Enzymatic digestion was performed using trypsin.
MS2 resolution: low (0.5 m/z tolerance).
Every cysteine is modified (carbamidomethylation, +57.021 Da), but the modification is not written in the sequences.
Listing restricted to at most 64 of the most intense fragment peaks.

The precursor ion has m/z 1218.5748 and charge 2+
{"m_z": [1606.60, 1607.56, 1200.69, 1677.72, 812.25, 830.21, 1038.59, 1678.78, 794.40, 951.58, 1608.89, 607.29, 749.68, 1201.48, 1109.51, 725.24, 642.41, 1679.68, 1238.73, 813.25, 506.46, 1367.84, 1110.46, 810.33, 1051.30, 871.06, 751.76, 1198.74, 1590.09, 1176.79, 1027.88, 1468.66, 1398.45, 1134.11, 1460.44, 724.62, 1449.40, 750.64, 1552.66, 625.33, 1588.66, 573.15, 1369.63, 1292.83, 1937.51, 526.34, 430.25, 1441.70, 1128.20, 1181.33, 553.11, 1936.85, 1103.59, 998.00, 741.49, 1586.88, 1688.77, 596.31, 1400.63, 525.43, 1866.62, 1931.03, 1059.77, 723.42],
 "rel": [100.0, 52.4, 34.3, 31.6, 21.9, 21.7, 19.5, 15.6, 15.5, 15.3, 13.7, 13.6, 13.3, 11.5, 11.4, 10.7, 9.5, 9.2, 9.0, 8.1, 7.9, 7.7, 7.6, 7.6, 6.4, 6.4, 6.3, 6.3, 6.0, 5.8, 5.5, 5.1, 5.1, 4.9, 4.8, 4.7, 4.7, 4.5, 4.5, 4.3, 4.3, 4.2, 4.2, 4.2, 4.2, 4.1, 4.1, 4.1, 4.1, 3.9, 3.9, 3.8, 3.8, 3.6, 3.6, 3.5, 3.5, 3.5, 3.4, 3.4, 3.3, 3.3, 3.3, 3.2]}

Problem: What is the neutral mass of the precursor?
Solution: 2435.135 Da. Working: subtract the proton mass 1.00728 from the m/z, then multiply by 2.

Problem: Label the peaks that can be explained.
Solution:
y4 506.46
y5 607.29
b8-H2O 741.49
y7 749.68
y7 M+1 750.64
b9-H2O 812.25
b9-H2O M+1 813.25
b9 830.21
y9 951.58
y10 1038.59
y11 1109.51
y11 M+1 1110.46
b13 1198.74
y12 1238.73
y13 1367.84
b17 1586.88
y16 1606.60
y16 M+1 1607.56
y17 1677.72
y17 M+1 1678.78
b21 1931.03
y20 1936.85

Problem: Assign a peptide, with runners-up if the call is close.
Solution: {"VAEAEASTAPAAEEASTTAATEETK": "99%"}

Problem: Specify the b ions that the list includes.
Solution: b9, b13, b17 and b21.

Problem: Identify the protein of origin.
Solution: Uncharacterized protein (M408DRAFT_332069, A0A0C2WC24), residues 45 to 69.

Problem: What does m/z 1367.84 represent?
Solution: At m/z 1367.84: y13, corresponding to the last 13 residues (EEASTTAATEETK), charge 1+.